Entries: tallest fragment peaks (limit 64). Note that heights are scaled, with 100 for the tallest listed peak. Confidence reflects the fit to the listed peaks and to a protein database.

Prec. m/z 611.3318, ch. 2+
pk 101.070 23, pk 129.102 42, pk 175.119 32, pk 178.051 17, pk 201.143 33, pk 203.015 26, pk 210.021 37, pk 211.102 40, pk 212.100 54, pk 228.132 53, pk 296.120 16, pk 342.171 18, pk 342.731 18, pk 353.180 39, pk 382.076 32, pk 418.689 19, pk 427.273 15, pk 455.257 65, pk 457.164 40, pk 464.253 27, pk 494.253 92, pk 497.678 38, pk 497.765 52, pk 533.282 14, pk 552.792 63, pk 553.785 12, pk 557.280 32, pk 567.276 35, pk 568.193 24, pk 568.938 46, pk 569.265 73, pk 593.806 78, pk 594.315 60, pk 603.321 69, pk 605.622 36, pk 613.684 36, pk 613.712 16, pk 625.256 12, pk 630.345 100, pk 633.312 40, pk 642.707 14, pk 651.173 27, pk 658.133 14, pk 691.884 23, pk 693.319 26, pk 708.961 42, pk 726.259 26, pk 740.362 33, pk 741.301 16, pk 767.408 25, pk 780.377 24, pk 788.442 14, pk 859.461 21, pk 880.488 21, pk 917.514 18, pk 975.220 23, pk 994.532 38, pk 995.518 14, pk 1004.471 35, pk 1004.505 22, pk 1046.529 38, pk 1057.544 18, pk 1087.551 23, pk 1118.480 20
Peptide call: VQNIHPVESAK
Chance of being right: 0.99
Could also be: -
Mods: none
Chemical formula: C53H88N16O17
Monoisotopic mass: 1220.6513 Da
Error: -1.9 ppm
Explained intensity: 30%
Bonds covered: 6 of 10
Protein: Nucleobindin-2 (NUCB2, P80303)
Location: 34-44
Protein's organism: Homo sapiens
Order taken from the database: V1-Q2, P6-V7, E8-S9, A10-K11
Fragment ions:
y6+	630.345
y7+ +H	767.408
y8+ +I	880.488
y9+ +N	994.532
y9++	497.765
b2+ +VQ	228.132
b3+ +N	342.171
b4+ +I	455.257
b7+ +HPV	788.442
b9+ +ES	1004.505
y1-H2O+	129.102
y10-H2O++	552.792
b9-NH3++	494.253
b10-H2O+	1057.544
imm(Q)	101.070

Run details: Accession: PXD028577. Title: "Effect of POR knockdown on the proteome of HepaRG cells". The sample comes from Homo sapiens. The sample: strain: HepaRG; material: differentiated HepaRG cells. Enzyme used for proteolysis: trypsin. Instrument of acquisition: 6550 iFunnel Q-TOF LC/MS.